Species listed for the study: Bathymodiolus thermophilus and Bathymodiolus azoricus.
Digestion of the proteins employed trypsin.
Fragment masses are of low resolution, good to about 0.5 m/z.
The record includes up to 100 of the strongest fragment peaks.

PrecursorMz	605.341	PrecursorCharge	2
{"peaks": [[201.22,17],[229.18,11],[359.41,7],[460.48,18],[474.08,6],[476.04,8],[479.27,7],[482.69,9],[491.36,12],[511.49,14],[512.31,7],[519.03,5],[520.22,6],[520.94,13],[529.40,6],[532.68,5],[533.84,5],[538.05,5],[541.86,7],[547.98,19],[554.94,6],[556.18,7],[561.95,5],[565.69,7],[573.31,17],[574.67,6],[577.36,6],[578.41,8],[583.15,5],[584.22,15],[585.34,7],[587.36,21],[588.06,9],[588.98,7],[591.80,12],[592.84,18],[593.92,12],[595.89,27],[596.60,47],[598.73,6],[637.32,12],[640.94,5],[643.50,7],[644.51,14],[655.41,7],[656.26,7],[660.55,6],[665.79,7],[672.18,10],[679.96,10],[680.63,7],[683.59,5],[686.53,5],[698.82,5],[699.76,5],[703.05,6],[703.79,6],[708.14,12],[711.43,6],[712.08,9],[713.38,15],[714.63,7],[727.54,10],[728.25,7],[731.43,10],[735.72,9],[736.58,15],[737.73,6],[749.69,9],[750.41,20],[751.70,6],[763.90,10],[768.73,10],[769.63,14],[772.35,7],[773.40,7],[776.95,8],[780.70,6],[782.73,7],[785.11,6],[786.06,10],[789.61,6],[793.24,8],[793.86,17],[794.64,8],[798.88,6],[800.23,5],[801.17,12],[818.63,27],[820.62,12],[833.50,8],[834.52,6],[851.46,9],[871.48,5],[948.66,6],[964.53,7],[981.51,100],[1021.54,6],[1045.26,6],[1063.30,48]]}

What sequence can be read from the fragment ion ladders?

The precursor appears at m/z 605.341 with charge 2+; its neutral mass is 1208.667 Da.

Take water plus a proton (19.018) as the start and read the y series from the C-terminus:
y(n) 359.41: +340.39 = residues left unassigned
y(n) 460.48: +101.07 = T
y(n) 573.31: +112.83 = L/I
y(n) 644.51: +71.20 = A
y(n) 731.43: +86.92 = S
y(n) 818.63: +87.20 = S
y(n) 981.51: +162.88 = Y
Delta mass, final y ion to intact peptide (MH+): 228.16 = a gap (could be D + L/I, or E + V, or M + P, or N + N, in either order)

b ladder, starting at 1.007 for a proton, read from the N-terminus:
b2 229.18: +228.17 = a gap (could be D + L/I, or E + V, or M + P, or N + N, in either order)
b4 479.27: +250.09 = a gap (could be C + F, or C + M(+15.99), or H + L/I, or S + Y, in either order)
b6 637.32: +158.05 = a gap (could be A + S, or G + T, in either order)
b7 750.41: +113.09 = L/I
b8 851.46: +101.05 = T
b10 1063.30: +211.84 = a gap (could be D + P, or L/I + V, in either order)
Last b ion to MH+ minus water: 128.36 = K/Q

Reading, N- to C-terminus: [228.17 Da]YSSALT[211.84 Da](K/Q) (unresolved stretches are given as masses). Any L could be I.

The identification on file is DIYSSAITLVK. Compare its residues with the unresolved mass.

- DI: calculated 228.111, observed 228.17
- LV: calculated 212.152, observed 211.84
The peptide's calculated mass is 1208.665 Da.

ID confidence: confident
Fragment annotation: 981.51 = y9; 1063.30 = b10; 596.60 = prec-18^2; 818.63 = y8; 750.41 = b7; 547.98 = y10^2; 460.48 = y4; 573.31 = y5; 201.22 = a2; 644.51 = y6; 637.32 = b6; 491.36 = y9^2; 229.18 = b2; 731.43 = y7; 851.46 = b8; 833.50 = b8-18; 479.27 = b4; 359.41 = y3